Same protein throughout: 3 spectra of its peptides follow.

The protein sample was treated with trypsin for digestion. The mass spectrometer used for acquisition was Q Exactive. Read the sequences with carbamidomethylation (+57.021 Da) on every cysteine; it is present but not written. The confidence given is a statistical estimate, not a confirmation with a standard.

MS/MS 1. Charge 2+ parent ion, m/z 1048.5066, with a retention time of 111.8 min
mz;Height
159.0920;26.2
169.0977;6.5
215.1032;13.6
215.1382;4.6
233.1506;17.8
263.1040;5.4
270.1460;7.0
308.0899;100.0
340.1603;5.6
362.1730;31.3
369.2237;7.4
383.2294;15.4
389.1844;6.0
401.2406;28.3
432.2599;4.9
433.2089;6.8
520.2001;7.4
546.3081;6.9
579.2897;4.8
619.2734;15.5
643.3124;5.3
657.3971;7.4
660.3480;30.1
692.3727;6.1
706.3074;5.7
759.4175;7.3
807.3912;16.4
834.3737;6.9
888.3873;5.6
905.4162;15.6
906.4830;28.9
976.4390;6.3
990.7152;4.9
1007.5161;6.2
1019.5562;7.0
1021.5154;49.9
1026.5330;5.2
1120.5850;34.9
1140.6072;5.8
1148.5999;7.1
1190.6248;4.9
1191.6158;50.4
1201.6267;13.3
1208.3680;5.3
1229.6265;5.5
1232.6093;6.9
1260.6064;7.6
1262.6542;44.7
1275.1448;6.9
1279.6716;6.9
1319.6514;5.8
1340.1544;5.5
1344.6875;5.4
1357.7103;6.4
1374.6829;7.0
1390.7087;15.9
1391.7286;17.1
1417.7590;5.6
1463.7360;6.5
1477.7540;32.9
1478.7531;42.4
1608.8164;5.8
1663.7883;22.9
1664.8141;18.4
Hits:
1) VDFAGESQAAVDFVNNWVK [firm, 99%]
Fragment annotation:
m/z 159.0920: imm(W)
m/z 215.1032: b2
m/z 263.1040: internal DF
m/z 362.1730: b3
m/z 432.2599: y3
m/z 433.2089: b4
m/z 546.3081: y4
m/z 619.2734: b6
m/z 643.3124: y5-17
m/z 660.3480: y5
m/z 706.3074: b7
m/z 759.4175: y6
m/z 834.3737: b8
m/z 888.3873: b9-17
m/z 905.4162: b9
m/z 906.4830: y7
m/z 976.4390: b10
m/z 1021.5154: y8
m/z 1120.5850: y9
m/z 1191.6158: y10
m/z 1262.6542: y11
m/z 1390.7087: y12
m/z 1477.7540: y13
m/z 1478.7531: y13+i
m/z 1663.7883: y15

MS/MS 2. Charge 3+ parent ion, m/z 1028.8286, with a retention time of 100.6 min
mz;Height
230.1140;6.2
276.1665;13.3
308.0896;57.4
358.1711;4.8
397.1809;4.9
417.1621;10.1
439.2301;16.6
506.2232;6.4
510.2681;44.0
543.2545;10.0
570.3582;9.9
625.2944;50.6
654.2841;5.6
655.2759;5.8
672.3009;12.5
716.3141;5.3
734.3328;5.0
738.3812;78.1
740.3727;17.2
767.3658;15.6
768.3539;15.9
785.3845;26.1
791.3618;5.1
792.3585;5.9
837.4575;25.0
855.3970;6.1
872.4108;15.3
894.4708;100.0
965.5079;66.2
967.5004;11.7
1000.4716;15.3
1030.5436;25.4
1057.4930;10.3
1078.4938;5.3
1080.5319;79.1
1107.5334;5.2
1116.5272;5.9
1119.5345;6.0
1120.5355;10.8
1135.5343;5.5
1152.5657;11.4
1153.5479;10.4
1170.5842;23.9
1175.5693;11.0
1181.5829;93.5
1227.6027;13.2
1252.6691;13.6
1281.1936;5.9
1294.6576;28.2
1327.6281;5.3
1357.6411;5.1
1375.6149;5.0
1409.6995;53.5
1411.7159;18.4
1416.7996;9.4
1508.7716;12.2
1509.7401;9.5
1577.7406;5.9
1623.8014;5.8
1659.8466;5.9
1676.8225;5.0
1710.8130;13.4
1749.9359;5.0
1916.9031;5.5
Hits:
1) GQTQQELSQGLGFSDVDLTDAGVLDAYTR [firm, 99%]
Fragment annotation:
m/z 230.1140: internal QT
m/z 276.1665: y2
m/z 358.1711: internal QTQ
m/z 397.1809: b4-18
m/z 417.1621: internal SDVD
m/z 439.2301: y3
m/z 510.2681: y4
m/z 543.2545: b5
m/z 625.2944: y5
m/z 654.2841: b6-18
m/z 655.2759: b6-17
m/z 672.3009: b6
m/z 738.3812: y6
m/z 767.3658: b7-18
m/z 768.3539: b7-17
m/z 785.3845: b7
m/z 837.4575: y7
m/z 855.3970: b8-17
m/z 872.4108: b8
m/z 894.4708: y8
m/z 965.5079: y9
m/z 1000.4716: b9
m/z 1057.4930: b10
m/z 1080.5319: y10
m/z 1152.5657: b11-18
m/z 1153.5479: b11-17
m/z 1170.5842: b11
m/z 1181.5829: y11
m/z 1227.6027: b12
m/z 1294.6576: y12
m/z 1357.6411: b13-17
m/z 1409.6995: y13
m/z 1508.7716: y14
m/z 1623.8014: y15
m/z 1710.8130: y16

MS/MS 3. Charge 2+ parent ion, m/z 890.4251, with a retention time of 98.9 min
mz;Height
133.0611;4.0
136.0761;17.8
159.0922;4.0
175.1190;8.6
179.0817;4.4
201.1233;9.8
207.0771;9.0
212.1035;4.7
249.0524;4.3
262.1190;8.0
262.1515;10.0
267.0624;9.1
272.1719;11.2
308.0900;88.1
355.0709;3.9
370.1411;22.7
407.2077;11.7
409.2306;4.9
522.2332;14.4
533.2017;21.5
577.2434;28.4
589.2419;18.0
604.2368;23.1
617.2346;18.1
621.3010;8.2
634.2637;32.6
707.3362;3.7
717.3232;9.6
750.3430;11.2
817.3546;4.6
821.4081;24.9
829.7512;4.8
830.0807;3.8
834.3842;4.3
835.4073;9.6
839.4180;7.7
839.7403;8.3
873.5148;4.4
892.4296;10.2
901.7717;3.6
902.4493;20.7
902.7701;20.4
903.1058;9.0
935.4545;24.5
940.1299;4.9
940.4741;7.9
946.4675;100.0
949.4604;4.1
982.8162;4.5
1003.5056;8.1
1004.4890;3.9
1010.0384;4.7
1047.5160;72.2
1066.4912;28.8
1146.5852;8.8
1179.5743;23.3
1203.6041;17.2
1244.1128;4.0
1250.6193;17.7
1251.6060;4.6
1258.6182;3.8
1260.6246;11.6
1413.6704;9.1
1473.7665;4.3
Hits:
1) (pyro)-QFFNGGVTPVEVDTMR [firm, 99%]
Fragment annotation:
m/z 175.1190: y1
m/z 407.2077: y3
m/z 522.2332: y4
m/z 577.2434: b5
m/z 617.2346: b6-17
m/z 621.3010: y5
m/z 634.2637: b6
m/z 750.3430: y6
m/z 817.3546: b8-17
m/z 834.3842: b8
m/z 946.4675: y8
m/z 1047.5160: y9
m/z 1146.5852: y10
m/z 1203.6041: y11
m/z 1258.6182: b12
m/z 1260.6246: y12

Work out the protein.
Serpin-2, putative (8036358, B7Q5W3, Ixodes scapularis).

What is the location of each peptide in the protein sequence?
GQTQQELSQGLGFSDVDLTDAGVLDAYTR (69-97), VDFAGESQAAVDFVNNWVK (144-162), QFFNGGVTPVEVDTMR (208-223).

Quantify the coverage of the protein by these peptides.
64 of 374 amino acid residues (17%).